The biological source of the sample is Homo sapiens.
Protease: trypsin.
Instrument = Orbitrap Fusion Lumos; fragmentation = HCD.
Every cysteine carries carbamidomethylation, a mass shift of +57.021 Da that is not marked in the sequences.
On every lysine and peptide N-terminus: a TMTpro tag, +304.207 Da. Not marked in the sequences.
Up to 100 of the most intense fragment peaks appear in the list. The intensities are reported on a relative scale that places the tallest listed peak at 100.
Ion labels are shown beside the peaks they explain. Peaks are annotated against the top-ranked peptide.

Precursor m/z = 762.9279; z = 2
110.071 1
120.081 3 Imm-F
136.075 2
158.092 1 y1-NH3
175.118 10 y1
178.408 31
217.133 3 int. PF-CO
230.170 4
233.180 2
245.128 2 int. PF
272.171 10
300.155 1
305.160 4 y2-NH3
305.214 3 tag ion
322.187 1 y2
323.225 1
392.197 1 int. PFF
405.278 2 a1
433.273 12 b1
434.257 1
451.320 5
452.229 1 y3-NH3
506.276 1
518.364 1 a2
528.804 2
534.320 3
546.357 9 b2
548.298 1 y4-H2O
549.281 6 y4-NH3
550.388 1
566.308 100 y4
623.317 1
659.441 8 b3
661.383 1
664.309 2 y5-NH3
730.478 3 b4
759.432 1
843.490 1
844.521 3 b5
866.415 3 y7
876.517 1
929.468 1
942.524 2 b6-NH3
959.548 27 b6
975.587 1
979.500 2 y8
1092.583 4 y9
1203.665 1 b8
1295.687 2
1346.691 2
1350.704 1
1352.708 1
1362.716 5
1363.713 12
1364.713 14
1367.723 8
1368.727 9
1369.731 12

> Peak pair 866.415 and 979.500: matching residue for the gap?
Measured gap 113.085 versus residue mass 113.084: a match to leucine or isoleucine (L/I).

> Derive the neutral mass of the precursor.
1523.841 Da; that is (m/z − 1.00728) times 2.

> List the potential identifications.
QLLANDPFFR (confidence 99%)